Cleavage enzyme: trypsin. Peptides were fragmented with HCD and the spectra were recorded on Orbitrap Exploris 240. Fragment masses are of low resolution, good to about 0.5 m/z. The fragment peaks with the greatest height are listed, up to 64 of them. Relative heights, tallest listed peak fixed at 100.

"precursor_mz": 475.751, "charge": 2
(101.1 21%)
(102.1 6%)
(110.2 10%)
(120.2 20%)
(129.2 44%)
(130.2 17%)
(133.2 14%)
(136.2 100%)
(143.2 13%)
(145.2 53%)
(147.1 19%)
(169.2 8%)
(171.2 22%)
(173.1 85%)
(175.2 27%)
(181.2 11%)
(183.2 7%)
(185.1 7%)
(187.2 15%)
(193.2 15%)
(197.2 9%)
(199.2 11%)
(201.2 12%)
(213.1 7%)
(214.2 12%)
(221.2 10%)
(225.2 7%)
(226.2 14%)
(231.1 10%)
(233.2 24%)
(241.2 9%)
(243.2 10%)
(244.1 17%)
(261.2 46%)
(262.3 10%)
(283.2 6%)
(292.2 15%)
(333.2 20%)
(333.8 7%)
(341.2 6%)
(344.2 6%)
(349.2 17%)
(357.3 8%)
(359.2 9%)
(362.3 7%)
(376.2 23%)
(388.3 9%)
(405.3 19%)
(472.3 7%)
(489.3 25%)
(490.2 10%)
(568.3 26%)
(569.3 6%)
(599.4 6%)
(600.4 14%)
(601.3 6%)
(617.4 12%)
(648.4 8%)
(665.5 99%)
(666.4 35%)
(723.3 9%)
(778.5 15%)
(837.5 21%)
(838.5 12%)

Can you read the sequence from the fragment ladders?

The precursor ion at m/z 475.751 carries charge 2+, so its neutral mass is 949.487 Da.

In the y series, reading runs from the C-terminus and begins at water plus a proton (19.018):
y1 147.1: +128.1 = K/Q
y2 261.2: +114.1 = N
y3 376.2: +115.0 = D
y4 489.3: +113.1 = L/I
y5 617.4: +128.1 = K/Q
y7 837.5: +220.1 = a gap that fits G + Y (order open)
Delta (MH+ - last y): 113.0 = L/I

These steps get as far as L<220.1>(K/Q)LDN(K/Q), leaving the gaps open. Read L as L or I.

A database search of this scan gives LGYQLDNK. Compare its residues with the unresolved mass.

Gap 220.1 -> GY (220.085)
The whole peptide comes to 949.487 Da, against 949.487 measured.

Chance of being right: 0.99
Identified fragments: 129.2 (y1-H2O) | 136.2 (Imm-Y) | 143.2 (a2) | 147.1 (y1) | 171.2 (b2) | 243.2 (y2-H2O) | 244.1 (y2-NH3) | 261.2 (y2) | 359.2 (y3-NH3) | 376.2 (y3) | 472.3 (y4-NH3) | 489.3 (y4) | 490.2 (y4 13C) | 599.4 (y5-H2O) | 600.4 (y5-NH3) | 601.3 (y5-NH3 13C) | 617.4 (y5) | 837.5 (y7) | 838.5 (y7 13C)